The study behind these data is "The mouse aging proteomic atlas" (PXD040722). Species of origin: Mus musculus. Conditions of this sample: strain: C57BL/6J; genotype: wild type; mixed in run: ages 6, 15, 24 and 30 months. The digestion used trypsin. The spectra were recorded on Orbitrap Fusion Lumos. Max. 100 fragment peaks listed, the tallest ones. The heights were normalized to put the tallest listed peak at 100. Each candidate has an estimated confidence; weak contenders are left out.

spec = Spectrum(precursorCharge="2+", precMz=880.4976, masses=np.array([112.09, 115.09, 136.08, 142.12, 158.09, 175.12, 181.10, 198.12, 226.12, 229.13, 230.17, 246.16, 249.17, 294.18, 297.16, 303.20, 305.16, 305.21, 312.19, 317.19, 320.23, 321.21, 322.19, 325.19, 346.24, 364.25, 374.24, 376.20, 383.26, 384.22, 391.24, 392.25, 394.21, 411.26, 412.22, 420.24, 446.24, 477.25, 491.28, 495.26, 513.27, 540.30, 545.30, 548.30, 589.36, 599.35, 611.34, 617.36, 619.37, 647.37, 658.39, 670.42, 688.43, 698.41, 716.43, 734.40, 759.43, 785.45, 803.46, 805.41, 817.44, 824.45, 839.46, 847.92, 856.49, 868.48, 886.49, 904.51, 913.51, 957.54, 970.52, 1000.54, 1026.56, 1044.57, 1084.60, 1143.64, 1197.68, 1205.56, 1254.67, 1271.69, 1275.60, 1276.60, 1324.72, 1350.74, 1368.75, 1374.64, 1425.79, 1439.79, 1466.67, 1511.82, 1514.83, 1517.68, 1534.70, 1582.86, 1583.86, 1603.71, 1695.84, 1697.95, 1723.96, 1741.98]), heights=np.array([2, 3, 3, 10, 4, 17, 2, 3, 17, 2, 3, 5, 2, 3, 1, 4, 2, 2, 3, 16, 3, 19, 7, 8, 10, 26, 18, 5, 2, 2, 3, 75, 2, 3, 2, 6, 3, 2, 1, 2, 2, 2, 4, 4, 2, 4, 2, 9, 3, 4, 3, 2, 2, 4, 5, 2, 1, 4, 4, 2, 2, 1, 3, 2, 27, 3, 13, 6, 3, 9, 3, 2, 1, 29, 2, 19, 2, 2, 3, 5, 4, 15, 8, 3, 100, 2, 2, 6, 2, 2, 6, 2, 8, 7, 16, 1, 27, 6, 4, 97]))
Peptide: unassigned
Observed mass: 1758.981 Da